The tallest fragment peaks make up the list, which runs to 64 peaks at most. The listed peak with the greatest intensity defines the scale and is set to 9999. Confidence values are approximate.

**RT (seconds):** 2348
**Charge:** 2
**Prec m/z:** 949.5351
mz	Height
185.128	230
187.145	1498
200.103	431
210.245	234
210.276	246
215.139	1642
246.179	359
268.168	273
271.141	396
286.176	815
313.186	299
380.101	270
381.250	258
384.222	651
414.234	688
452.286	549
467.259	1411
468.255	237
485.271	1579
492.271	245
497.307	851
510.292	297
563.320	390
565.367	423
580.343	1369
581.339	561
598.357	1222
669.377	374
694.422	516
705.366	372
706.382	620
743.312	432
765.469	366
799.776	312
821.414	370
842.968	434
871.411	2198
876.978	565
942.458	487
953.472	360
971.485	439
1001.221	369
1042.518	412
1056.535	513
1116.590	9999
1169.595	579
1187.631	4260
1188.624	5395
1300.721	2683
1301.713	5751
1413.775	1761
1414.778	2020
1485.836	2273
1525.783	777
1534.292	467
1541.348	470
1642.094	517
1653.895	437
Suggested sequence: TLAQALLAPAKDESDKVK
Reliability: confident
Elemental formula: C83H144N22O28
Calculated mass: 1897.0520 Da
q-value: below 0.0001
Organism: Sordaria macrospora
Measured neutral mass: 1897.056 Da
Peak identities:
int LA	185.128
a2	187.145
int AQ	200.103
b2	215.139
y2	246.179
b3-H2O	268.168
int AQA	271.141
b3	286.176
int LAQ	313.186
int LAQA	384.222
b4	414.234
b5-H2O	467.259
b5	485.271
b6-H2O	580.343
b6	598.357
b7-NH3	694.422
y10	1116.590
y11	1187.631
y12	1300.721

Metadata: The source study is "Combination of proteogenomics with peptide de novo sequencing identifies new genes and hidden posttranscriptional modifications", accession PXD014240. Sample species: Sordaria macrospora. Experimental condition: strain: R19027 (wild type); genotype: wild type; genome: PRJNA391581; material: mycelium; time: 7 days; medium: BMM liquid medium; method: trypsin digestion, pH 8. The enzyme used for digestion was trypsin.